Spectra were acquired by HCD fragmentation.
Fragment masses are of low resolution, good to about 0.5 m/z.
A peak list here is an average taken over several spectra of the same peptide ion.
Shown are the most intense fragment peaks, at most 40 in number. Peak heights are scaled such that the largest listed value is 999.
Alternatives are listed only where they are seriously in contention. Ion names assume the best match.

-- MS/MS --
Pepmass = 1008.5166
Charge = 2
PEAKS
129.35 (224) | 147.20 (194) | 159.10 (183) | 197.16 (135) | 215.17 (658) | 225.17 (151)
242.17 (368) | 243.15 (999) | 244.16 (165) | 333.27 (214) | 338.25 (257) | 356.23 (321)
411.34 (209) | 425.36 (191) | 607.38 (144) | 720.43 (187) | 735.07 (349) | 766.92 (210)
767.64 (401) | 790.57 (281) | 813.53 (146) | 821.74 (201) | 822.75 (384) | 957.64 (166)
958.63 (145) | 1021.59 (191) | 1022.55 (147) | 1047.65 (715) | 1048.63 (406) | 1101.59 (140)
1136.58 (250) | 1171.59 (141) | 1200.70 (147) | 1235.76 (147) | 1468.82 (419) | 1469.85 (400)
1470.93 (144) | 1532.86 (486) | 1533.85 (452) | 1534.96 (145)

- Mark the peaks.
  147.20 is y1 | 333.27 is y2 | 813.53 is y6 | 1021.59 is y8 | 1136.58 is y9 | 1235.76 is y10 | 1532.86 is y13 | 766.92 is y13++ | 243.15 is b2 | 356.23 is b3 | 225.17 is b2-H2O | 338.25 is b3-H2O | 215.17 is a2 | 159.10 is imm(W) | 1022.55 is y8 isotope | 1533.85 is y13 isotope

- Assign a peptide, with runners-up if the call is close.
  - EIIQPTVVDHASFM[Oxidation]VWK	99%

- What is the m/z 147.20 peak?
  The peak at m/z 147.20 comes from y1, that is, the last residue (K), charge 1+.

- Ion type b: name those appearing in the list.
  b2 and b3.

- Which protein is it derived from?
  Methylenetetrahydrofolate reductase (NADH) 1 (Q9SE94), residues 524 to 540.